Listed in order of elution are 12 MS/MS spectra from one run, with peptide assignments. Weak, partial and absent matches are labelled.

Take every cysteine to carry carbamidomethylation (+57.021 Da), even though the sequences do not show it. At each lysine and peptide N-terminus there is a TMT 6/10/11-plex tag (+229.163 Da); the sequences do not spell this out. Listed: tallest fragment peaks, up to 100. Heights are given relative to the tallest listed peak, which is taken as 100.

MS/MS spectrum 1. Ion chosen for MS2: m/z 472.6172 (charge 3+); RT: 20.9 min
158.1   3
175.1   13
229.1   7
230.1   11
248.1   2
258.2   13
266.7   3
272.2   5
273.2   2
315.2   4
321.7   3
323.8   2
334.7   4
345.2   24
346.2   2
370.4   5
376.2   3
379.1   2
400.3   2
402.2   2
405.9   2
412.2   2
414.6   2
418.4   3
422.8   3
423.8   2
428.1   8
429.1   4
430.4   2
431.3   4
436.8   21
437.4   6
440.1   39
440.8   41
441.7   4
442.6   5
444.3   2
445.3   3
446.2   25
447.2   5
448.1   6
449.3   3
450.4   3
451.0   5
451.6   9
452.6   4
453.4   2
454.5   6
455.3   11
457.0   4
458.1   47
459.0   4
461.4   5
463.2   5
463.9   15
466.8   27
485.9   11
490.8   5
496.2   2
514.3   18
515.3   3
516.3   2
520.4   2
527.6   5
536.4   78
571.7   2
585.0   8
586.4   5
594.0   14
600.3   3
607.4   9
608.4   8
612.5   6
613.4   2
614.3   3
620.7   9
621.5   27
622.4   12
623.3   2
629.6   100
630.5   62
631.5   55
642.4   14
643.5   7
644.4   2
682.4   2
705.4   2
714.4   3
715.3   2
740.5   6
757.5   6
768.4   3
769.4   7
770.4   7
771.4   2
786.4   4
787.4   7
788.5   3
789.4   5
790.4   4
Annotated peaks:
- y(1), 175.1
- b(1), 345.2
- b(2), 446.2
- b(2) isotope, 447.2
- p-H2O(3+), 466.8
- y(6)(2+), 485.9
- y(2)-H2O, 514.3
- y(7)(2+), 536.4
- b(7)(2+), 621.5
- b(4), 642.4
- b(4) isotope, 643.5
ID: DTPVQNKR
Confidence: 95%
Modified residues: only the fixed ones
Precursor error: -0.0 ppm
Source protein: M-phase inducer phosphatase 2 (CDC25B, P30305)

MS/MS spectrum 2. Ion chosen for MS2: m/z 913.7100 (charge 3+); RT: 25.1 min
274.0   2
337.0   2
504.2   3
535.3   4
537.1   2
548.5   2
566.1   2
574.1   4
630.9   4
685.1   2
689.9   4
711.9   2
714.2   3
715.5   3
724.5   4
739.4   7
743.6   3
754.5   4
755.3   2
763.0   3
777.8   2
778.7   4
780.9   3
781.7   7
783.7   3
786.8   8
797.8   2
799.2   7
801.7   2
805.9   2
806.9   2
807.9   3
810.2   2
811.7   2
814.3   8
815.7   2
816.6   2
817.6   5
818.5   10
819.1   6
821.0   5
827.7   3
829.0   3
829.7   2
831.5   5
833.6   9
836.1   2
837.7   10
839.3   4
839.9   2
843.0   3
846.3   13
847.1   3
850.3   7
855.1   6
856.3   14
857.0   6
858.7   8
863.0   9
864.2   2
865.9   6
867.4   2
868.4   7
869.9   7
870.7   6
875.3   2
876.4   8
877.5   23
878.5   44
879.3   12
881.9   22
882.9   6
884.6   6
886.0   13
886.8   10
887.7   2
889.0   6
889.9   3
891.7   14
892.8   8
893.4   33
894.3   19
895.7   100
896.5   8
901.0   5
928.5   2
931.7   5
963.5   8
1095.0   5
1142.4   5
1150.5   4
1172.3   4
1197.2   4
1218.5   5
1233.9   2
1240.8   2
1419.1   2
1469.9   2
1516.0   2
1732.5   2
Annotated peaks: none made
ID: unassigned

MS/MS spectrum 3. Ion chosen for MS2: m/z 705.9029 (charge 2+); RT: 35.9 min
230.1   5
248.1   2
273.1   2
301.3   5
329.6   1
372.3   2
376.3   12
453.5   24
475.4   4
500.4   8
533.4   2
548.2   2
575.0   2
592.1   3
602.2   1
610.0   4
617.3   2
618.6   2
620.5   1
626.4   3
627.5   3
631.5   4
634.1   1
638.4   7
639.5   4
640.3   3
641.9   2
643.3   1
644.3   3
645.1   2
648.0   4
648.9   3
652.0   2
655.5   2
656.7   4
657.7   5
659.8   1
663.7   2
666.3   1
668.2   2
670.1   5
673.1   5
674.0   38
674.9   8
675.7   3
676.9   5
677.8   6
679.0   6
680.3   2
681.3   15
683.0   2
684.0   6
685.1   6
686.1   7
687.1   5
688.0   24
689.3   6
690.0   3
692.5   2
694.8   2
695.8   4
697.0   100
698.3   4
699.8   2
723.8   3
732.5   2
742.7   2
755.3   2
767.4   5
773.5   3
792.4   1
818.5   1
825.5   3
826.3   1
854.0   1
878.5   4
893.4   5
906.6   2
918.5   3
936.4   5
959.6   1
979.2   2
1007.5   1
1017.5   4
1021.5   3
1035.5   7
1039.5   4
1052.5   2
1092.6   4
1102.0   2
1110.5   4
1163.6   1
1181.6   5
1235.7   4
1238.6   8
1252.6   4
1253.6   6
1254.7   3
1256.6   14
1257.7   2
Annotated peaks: none made
ID: unknown

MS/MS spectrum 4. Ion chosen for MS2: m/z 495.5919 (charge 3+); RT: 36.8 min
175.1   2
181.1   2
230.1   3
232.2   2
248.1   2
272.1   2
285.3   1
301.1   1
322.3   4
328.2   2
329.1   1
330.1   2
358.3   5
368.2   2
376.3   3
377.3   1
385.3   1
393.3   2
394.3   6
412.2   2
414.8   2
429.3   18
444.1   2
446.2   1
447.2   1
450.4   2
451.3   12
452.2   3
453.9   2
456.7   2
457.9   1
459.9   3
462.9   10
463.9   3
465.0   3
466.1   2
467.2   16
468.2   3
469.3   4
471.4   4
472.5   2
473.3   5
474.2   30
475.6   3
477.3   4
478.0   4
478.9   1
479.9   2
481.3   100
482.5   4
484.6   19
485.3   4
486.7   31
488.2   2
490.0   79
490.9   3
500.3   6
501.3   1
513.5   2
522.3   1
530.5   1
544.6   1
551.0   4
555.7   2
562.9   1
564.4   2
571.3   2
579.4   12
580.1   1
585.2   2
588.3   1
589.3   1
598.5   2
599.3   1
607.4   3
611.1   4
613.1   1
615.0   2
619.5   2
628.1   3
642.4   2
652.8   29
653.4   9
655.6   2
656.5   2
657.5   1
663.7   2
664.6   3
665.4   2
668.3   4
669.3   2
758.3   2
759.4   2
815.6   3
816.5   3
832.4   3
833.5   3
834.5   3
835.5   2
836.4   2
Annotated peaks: none made
ID: not identified

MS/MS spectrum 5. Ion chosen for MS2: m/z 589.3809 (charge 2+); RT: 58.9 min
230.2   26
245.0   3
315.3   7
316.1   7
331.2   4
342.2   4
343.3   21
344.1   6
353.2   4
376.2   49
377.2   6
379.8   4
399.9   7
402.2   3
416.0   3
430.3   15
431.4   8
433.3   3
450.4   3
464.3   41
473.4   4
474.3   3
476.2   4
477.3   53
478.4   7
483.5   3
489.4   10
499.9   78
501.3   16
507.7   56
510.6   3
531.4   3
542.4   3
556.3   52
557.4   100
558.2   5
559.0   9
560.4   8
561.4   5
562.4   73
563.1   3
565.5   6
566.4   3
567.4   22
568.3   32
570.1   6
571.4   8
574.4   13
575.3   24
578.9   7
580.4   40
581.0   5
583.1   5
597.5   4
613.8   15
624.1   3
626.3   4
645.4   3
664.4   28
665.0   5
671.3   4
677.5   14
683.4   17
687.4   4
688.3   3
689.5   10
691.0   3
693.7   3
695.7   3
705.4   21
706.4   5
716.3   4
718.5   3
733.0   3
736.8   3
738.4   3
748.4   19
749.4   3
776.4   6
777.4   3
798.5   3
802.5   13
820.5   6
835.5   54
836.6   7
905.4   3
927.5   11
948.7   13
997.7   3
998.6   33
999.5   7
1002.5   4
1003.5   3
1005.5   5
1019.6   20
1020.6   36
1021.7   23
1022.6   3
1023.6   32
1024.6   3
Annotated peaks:
- a(1), 315.3
- b(1), 343.3
- y(1), 376.2
- y(1) isotope, 377.2
- a(2), 402.2
- b(2), 430.3
- a(3), 473.4
- y(2), 489.4
- b(3), 501.3
- a(4), 560.4
- p-H2O(2+), 580.4
- b(5)-H2O, 671.3
- y(4), 677.5
- b(5), 689.5
- y(5), 748.4
- y(5) isotope, 749.4
- b(6), 802.5
- y(6), 835.5
- y(6) isotope, 836.6
ID: LSASTLK
Confidence: 35%
Other candidates: ISASTLK - 5%

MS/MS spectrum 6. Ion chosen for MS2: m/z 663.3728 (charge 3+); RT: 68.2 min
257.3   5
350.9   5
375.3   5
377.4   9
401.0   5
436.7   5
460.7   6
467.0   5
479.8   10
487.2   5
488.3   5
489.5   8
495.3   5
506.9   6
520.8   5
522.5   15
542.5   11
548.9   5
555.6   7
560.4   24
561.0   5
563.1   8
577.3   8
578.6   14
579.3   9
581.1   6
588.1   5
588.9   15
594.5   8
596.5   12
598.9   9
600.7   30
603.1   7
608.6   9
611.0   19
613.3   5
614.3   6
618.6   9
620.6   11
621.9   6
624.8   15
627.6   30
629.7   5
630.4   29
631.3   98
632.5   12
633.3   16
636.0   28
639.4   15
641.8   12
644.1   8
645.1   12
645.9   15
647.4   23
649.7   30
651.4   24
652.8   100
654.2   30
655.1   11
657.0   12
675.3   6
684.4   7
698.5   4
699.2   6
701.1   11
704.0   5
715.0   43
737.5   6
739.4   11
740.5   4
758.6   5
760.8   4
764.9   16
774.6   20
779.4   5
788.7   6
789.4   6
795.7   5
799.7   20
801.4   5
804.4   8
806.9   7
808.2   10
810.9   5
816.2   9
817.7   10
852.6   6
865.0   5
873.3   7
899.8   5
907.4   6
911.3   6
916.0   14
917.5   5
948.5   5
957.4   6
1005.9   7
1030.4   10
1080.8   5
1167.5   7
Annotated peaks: none made
ID: no reliable match

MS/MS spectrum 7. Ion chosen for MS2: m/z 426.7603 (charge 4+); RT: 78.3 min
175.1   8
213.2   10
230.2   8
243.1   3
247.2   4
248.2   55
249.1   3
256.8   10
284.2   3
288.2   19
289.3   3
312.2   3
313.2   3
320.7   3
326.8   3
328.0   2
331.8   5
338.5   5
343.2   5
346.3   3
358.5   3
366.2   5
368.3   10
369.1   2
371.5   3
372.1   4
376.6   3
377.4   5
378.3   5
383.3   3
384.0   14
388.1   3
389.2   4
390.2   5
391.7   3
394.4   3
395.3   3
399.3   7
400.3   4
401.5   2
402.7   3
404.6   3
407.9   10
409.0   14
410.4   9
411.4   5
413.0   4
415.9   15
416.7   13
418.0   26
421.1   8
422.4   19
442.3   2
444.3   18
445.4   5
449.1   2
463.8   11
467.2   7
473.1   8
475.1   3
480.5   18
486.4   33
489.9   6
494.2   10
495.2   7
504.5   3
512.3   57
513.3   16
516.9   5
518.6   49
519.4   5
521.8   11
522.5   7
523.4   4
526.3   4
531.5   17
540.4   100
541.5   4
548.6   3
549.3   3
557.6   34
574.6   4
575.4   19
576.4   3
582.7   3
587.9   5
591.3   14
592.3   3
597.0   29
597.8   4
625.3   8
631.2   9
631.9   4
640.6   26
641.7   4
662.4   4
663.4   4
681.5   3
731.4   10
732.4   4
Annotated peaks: none made
ID: no confident match

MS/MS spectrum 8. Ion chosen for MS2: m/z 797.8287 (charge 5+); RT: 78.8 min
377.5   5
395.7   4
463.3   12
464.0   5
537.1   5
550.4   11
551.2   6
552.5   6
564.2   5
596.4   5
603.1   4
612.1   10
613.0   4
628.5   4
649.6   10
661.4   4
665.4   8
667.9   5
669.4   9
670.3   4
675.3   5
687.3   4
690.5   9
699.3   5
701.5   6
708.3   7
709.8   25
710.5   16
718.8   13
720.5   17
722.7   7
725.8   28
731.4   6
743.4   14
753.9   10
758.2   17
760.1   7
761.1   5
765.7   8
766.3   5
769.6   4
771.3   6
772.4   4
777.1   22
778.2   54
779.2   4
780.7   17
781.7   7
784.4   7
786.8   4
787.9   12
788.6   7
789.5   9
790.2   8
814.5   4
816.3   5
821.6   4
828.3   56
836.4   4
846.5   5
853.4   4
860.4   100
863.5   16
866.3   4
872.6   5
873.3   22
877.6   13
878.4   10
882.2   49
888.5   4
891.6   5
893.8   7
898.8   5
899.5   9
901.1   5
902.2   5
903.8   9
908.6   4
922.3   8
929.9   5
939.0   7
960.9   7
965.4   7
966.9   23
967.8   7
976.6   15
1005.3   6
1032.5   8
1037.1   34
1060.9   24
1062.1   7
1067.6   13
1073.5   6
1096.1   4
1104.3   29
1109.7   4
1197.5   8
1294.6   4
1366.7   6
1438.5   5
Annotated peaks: none made
ID: no confident match

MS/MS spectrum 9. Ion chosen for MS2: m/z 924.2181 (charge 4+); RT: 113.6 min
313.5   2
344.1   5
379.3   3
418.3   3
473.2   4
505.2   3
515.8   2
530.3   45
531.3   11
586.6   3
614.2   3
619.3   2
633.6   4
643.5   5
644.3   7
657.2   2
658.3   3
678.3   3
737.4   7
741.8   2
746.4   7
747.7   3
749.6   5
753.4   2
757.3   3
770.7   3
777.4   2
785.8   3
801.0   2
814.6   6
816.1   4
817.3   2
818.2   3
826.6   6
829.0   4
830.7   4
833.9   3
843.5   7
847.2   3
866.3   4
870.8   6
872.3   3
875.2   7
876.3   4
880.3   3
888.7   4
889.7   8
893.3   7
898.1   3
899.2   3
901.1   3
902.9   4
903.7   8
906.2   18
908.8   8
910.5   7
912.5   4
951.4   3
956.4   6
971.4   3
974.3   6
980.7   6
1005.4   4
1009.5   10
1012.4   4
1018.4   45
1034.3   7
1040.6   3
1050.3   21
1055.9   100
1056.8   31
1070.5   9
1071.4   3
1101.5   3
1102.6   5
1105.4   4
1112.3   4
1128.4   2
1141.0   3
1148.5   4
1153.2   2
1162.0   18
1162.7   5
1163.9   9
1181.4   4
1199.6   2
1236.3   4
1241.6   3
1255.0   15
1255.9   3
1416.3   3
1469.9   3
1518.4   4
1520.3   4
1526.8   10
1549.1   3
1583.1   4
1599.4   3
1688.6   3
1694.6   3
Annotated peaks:
- y(3), 530.3
- y(3) isotope, 531.3
- y(4), 643.5
- y(16)(2+), 843.5
- b(11)(2+), 889.7
- b(14)(2+), 1055.9
- b(16)(2+), 1162.0
- b(18)(2+), 1255.0
ID: NTLNEDDMEKEACTVLGEGGDSGGLIPGK
Confidence: 95%
Modified residues: only the fixed ones
Precursor error: -1.3 ppm
Source protein: HEAT repeat-containing protein 5B (HEATR5B, Q9P2D3)

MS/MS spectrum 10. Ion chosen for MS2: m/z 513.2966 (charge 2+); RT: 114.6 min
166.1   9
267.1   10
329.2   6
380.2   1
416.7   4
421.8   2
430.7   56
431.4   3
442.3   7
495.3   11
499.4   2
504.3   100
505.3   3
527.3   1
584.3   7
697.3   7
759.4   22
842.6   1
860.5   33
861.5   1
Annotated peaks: none made
ID: unassigned

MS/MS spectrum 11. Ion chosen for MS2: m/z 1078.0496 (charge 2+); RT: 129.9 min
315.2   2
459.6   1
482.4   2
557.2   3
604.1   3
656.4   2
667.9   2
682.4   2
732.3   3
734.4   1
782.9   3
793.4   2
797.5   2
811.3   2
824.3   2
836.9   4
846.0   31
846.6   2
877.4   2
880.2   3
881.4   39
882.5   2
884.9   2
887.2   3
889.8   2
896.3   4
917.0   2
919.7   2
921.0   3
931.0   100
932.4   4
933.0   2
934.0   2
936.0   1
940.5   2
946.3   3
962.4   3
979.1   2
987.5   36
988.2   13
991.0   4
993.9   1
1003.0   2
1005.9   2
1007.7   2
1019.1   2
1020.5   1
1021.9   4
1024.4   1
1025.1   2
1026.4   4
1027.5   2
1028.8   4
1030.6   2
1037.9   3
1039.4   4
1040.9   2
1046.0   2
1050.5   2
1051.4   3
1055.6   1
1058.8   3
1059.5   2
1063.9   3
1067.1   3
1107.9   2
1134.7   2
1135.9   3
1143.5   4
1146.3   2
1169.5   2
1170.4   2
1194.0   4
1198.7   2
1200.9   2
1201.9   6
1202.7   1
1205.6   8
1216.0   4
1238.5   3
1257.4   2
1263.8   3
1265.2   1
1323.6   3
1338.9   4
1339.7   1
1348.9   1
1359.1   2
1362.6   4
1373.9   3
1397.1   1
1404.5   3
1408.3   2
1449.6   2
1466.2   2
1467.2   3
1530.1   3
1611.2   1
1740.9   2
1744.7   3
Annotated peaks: none made
ID: unidentified

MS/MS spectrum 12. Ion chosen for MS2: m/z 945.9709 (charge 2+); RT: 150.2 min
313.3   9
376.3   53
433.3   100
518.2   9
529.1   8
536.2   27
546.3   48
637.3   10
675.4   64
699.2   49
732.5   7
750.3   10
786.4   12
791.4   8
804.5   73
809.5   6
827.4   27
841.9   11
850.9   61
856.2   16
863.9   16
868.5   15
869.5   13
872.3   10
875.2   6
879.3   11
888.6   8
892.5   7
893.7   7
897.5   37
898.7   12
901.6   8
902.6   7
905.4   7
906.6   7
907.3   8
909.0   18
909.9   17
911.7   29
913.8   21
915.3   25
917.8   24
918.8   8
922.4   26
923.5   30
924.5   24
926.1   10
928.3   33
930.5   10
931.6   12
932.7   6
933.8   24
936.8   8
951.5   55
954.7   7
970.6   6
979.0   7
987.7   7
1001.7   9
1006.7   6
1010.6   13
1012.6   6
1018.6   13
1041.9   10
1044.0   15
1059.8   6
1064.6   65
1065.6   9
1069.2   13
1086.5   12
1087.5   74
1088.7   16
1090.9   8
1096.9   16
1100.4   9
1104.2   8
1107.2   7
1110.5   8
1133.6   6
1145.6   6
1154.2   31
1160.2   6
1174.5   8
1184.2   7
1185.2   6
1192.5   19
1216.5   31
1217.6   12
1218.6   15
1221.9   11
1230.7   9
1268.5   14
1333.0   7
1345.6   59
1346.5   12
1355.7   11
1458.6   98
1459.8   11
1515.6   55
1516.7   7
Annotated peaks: none made
ID: unassigned

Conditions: In terms of species, the sample is from Homo sapiens. Proteins were proteolysed with trypsin. Run on Orbitrap Fusion Lumos, fragmented with CID. Fragment tolerance: 0.5 m/z.